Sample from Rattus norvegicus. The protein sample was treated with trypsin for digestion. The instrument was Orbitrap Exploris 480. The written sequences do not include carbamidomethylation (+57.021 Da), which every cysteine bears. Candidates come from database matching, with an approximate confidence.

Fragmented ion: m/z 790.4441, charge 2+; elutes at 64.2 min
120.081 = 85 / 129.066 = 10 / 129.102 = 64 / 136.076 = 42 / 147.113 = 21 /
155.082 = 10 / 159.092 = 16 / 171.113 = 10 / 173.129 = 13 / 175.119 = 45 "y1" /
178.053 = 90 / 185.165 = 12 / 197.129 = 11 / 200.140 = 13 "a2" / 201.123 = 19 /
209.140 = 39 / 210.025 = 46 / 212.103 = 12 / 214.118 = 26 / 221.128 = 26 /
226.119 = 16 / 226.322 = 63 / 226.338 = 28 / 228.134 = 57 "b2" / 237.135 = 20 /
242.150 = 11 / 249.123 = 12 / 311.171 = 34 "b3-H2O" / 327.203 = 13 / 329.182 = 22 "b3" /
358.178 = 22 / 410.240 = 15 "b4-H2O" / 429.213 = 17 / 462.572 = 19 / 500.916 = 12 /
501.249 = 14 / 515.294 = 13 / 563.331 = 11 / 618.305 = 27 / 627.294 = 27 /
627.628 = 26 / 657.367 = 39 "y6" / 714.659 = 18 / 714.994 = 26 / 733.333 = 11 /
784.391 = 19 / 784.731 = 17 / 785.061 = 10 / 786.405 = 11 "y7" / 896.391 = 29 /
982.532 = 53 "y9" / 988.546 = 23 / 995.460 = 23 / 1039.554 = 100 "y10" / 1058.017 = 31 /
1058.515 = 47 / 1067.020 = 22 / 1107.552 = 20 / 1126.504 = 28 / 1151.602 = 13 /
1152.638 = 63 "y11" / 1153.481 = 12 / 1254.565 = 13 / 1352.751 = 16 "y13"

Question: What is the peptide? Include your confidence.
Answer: VQTVLGPVEPSQLGR
Estimated probability: 0.99
Runners-up: nothing close

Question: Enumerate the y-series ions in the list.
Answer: y1, y6, y7, y9, y10, y11 and y13.

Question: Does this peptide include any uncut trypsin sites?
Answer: No.

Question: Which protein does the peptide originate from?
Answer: N-acetyltaurine hydrolase (Pter, Q63530), residues 8 to 22.

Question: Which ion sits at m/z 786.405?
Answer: m/z: 786.405 | Ion: y7 | Description: the last 7 residues (EPSQLGR), charge 1+